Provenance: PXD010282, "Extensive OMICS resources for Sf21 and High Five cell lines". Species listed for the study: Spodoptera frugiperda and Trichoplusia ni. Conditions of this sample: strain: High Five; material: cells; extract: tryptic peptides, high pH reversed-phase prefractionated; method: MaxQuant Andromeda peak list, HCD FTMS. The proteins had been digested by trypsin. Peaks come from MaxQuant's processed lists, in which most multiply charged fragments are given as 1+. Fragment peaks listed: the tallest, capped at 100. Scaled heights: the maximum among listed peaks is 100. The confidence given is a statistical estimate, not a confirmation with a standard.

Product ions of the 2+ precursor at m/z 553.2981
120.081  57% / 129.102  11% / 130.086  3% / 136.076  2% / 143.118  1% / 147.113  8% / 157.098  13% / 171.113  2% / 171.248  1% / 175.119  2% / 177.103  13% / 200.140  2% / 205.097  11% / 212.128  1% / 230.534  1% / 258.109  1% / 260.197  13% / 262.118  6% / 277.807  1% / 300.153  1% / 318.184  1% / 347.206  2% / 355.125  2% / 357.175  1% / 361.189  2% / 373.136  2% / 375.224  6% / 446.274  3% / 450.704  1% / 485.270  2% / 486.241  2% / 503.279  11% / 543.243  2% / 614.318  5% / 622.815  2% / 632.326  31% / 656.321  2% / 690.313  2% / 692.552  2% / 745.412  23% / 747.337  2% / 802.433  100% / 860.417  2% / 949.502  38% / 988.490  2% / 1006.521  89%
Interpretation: VGFGLEQDLK
P(correct): 0.99
Molecular formula: C50H80N12O16; Monoisotopic mass: 1104.5815 Da; Mass error: +0.1 ppm; Measured neutral mass: 1104.582 Da; Stretches of unproven order: none
Ions assigned: 120.08 (immonium F) | 129.10 (a2) | 130.09 (y1-NH3) | 143.12 (int. GL-CO) | 147.11 (y1) | 157.10 (b2) | 171.11 (int. GL) | 177.10 (int. GF-CO) | 205.10 (int. GF) | 258.11 (int. EQ) | 260.20 (y2) | 262.12 (int. GFG) | 300.15 (int. GLE) | 318.18 (int. FGL) | 355.13 (int. EQD-H2O) | 357.18 (int. QDL) | 361.19 (b4) | 373.14 (int. EQD) | 375.22 (y3) | 485.27 (y4-H2O) | 503.28 (y4) | 614.32 (y5-H2O) | 632.33 (y5) | 745.41 (y6) | 802.43 (y7) | 949.50 (y8) | 1006.52 (y9)